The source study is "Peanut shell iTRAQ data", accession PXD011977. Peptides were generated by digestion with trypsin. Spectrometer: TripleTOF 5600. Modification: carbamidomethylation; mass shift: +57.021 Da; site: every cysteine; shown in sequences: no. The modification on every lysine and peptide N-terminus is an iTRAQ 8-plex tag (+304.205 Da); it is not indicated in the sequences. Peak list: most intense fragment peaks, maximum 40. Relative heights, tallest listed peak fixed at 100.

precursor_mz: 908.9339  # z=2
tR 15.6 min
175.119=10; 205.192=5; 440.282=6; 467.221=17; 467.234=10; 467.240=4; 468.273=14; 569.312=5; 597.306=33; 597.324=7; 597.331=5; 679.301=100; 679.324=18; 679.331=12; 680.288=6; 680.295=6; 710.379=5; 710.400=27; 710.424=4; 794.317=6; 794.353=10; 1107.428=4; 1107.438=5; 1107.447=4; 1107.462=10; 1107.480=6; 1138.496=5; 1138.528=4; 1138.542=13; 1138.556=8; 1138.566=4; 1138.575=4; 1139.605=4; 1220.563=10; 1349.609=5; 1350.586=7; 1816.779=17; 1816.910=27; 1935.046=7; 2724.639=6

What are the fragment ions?
y5 = 679.301, b3 = 710.400, y3 = 467.221, b1 = 468.273, y1 = 175.119, y10 = 1220.563, y9 = 1107.462, b7 = 1138.556, b2 = 597.324, a1 = 440.282, y6 = 794.317, y11 = 1349.609

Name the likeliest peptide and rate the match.
YELPTDDPDYER, near certain, 99%

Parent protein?
RING-type E3 ubiquitin transferase (Ahy_B05g074388, A0A444YYR2), residues 245 to 256.

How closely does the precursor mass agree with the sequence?
Theoretical m/z = 908.9308, thus error = +3.4 ppm.

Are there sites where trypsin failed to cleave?
There are none.